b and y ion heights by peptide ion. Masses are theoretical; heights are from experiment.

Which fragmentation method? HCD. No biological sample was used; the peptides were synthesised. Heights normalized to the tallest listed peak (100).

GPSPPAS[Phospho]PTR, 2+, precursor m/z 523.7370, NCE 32
155.081 Th / 17.0 b2
175.119 Th / 7.0 y1
242.114 Th / 12.0 b3
339.166 Th / 2.0 b4
354.657 Th / 10.0 y6++
373.219 Th / 15.0 y3
403.184 Th / 100.0 y7++
540.218 Th / 2.0 y4
708.308 Th / 22.0 y6
805.360 Th / 23.0 y7
892.392 Th / 10.0 y8

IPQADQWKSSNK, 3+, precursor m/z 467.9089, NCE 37
147.113 Th / 34.0 y1
211.144 Th / 8.0 b2
261.156 Th / 22.0 y2
282.161 Th / 3.0 y5++
348.188 Th / 20.0 y3
375.201 Th / 3.0 y6++
435.220 Th / 100.0 y4
439.230 Th / 9.0 y7++
496.743 Th / 10.0 y8++
525.267 Th / 2.0 b5
532.262 Th / 27.0 y9++
563.315 Th / 52.0 y5
596.291 Th / 9.0 y10++
644.818 Th / 14.0 y11++
653.325 Th / 1.0 b6
749.394 Th / 30.0 y6
877.453 Th / 9.0 y7
992.480 Th / 15.0 y8
1063.517 Th / 23.0 y9
1191.575 Th / 3.0 y10

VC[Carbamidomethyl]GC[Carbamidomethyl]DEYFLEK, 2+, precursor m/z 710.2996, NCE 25
147.113 Th / 9.0 y1
260.106 Th / 59.0 b2
276.155 Th / 12.0 y2
317.128 Th / 6.0 b3
389.239 Th / 12.0 y3
477.158 Th / 3.0 b4
536.308 Th / 12.0 y4
552.239 Th / 1.0 y8++
592.185 Th / 3.0 b5
660.765 Th / 91.0 y10++
699.371 Th / 10.0 y5
721.228 Th / 2.0 b6
828.414 Th / 7.0 y6
884.291 Th / 2.0 b7
943.441 Th / 13.0 y7
1031.360 Th / 2.0 b8
1103.471 Th / 11.0 y8
1144.444 Th / 2.0 b9
1160.493 Th / 100.0 y9
1273.486 Th / 1.0 b10
1320.524 Th / 8.0 y10

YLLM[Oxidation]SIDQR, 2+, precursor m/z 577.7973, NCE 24
175.119 Th / 6.0 y1
277.155 Th / 100.0 b2
303.178 Th / 29.0 y2
383.182 Th / 4.0 y6++
390.239 Th / 24.0 b3
418.204 Th / 12.0 y3
439.724 Th / 63.0 y7++
496.266 Th / 12.0 y8++
531.289 Th / 6.0 y4
537.274 Th / 19.0 b4
618.321 Th / 34.0 y5
624.306 Th / 4.0 b5
737.390 Th / 3.0 b6
765.356 Th / 39.0 y6
852.417 Th / 14.0 b7
878.440 Th / 63.0 y7
991.524 Th / 5.0 y8

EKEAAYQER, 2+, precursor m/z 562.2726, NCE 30
175.119 Th / 10.0 y1
258.145 Th / 9.0 b2
304.162 Th / 6.0 y2
369.182 Th / 15.0 y6++
387.187 Th / 18.0 b3
432.220 Th / 14.0 y3
458.225 Th / 3.0 b4
497.751 Th / 20.0 y8++
529.262 Th / 2.0 b5
595.283 Th / 40.0 y4
666.321 Th / 46.0 y5
737.358 Th / 65.0 y6
866.400 Th / 100.0 y7

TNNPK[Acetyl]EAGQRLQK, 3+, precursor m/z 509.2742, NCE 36
147.113 Th / 12.0 y1
216.098 Th / 48.0 b2
275.171 Th / 3.0 y2
330.141 Th / 5.0 b3
388.255 Th / 3.0 y3
400.741 Th / 7.0 y7++
465.262 Th / 9.0 y8++
544.357 Th / 5.0 y4
550.315 Th / 18.0 y9++
598.841 Th / 100.0 y10++
655.862 Th / 15.0 y11++
712.884 Th / 2.0 y12++
729.437 Th / 23.0 y6
800.474 Th / 35.0 y7
929.516 Th / 49.0 y8
1099.622 Th / 17.0 y9
1196.675 Th / 3.0 y10

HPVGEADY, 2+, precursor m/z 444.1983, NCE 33
182.081 Th / 100.0 y1
235.119 Th / 60.0 b2
297.108 Th / 18.0 y2
334.187 Th / 11.0 b3
391.209 Th / 8.0 b4
520.251 Th / 28.0 b5
591.289 Th / 19.0 b6
706.315 Th / 23.0 b7

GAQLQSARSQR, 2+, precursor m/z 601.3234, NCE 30
129.066 Th / 7.0 b2
175.119 Th / 2.0 y1
257.124 Th / 51.0 b3
370.208 Th / 22.0 b4
416.723 Th / 4.0 y7++
473.265 Th / 6.0 y8++
498.267 Th / 8.0 b5
585.299 Th / 2.0 b6
704.380 Th / 100.0 y6
832.438 Th / 88.0 y7
945.522 Th / 48.0 y8
1073.581 Th / 3.0 y9

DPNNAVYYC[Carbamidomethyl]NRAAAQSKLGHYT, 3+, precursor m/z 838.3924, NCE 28
213.087 Th / 8.0 b2
327.130 Th / 10.0 b3
420.188 Th / 6.0 y3
441.173 Th / 17.0 b4
477.209 Th / 9.0 y4
512.210 Th / 34.0 b5
590.293 Th / 7.0 y5
611.278 Th / 14.0 b6
708.871 Th / 3.0 y13++
788.886 Th / 17.0 y14++
805.420 Th / 6.0 y7
870.418 Th / 29.0 y15++
933.479 Th / 4.0 y8
951.949 Th / 100.0 y16++
1001.484 Th / 66.0 y17++
1004.516 Th / 6.0 y9
1037.002 Th / 41.0 y18++
1094.024 Th / 24.0 y19++
1151.045 Th / 16.0 y20++